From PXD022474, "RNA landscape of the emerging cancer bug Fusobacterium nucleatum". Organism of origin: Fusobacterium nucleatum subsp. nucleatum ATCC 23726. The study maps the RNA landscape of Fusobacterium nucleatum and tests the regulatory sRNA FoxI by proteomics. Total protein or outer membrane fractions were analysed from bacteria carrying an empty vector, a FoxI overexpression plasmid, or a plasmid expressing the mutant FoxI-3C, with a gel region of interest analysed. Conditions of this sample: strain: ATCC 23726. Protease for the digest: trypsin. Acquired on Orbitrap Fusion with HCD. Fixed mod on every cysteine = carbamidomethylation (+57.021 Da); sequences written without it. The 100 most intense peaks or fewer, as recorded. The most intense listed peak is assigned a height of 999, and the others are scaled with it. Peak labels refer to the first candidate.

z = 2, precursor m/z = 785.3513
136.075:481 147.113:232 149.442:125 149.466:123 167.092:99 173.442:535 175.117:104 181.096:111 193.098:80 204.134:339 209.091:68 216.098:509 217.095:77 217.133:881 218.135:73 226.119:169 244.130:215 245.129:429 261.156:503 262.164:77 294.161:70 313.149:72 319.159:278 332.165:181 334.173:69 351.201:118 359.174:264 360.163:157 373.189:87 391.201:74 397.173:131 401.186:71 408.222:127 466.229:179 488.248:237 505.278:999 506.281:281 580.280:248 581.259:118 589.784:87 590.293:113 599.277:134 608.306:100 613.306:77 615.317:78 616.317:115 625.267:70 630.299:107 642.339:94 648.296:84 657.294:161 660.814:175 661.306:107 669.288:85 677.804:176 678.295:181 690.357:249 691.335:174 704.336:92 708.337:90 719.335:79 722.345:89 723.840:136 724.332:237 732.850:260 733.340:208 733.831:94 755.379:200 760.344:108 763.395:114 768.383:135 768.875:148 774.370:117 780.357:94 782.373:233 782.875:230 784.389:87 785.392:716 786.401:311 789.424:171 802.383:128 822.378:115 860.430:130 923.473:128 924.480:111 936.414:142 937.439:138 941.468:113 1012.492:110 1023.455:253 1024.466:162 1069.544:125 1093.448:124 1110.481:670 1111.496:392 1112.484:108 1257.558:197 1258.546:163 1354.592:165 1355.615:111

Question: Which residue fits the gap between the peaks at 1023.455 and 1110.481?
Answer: A gap of 87.026 fits serine (S), residue mass 87.032.

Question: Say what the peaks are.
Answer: y1 = 147.11; y2 = 204.13; b2 = 216.10; b3 = 313.15; y3 = 319.16; int(NPF) = 359.17; y4 = 466.23; y5 = 580.28; y12-NH3²⁺ = 669.29; y12²⁺ = 677.80; y6 = 708.34; y7 = 822.38; y8 = 936.41; y9 = 1023.46; y9 isotope = 1024.47; y10-NH3 = 1093.45; y10 = 1110.48; y11 = 1257.56; y12 = 1354.59

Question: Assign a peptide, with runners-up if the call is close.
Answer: TNPFSSNNQNFDGK (99%)